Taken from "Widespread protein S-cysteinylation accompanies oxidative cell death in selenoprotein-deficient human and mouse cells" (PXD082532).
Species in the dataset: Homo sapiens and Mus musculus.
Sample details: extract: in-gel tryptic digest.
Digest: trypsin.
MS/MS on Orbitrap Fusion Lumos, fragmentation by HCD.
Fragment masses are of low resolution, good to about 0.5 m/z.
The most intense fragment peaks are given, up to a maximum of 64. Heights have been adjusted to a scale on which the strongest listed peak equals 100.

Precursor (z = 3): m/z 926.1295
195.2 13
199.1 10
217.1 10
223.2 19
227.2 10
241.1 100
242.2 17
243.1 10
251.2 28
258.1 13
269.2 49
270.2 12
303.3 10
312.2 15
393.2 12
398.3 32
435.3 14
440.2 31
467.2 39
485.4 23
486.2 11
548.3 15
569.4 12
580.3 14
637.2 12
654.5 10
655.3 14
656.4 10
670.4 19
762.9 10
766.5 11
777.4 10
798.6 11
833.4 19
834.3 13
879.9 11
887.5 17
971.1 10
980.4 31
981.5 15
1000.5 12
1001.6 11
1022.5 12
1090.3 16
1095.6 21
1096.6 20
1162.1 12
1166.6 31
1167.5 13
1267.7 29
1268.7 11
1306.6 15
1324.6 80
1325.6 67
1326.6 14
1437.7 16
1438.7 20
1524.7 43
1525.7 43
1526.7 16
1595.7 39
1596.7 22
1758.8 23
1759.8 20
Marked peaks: {"a2+": 241.1, "b2-H2O+": 251.2, "b2+": 269.2, "y3+": 303.3, "b3+": 398.3, "y4+": 440.2, "b4-H2O+": 467.2, "b4+": 485.4, "y9++": 548.3, "y5+": 569.4, "b5-H2O+": 580.3, "b6+": 655.3, "y6+": 670.4, "y14++": 762.9, "y15++": 798.6, "y7+": 833.4, "y7+ isotope": 834.3, "y16++": 879.9, "b8-H2O+": 887.5, "y18-H2O++": 971.1, "y8+": 980.4, "y8+ isotope": 981.5, "b9-H2O+": 1000.5, "y20++": 1090.3, "y9+": 1095.6, "y10+": 1166.6, "y10+ isotope": 1167.5, "y11+": 1267.7, "y11+ isotope": 1268.7, "b24-H2O++ or y12-H2O+": 1306.6, "y12+": 1324.6, "y12+ isotope": 1325.6, "y13+": 1437.7, "y14+": 1524.7, "y14+ isotope": 1525.7, "y15+": 1595.7, "y15+ isotope": 1596.7, "y16+": 1758.8, "y16+ isotope": 1759.8}
Shortlist:
1. [Acetyl]-LLESLGYSLYASLGTADFYTEHGVK (prob. 0.85)
PTMs: acetylation on the N-terminus
Precursor error: +0.8 ppm
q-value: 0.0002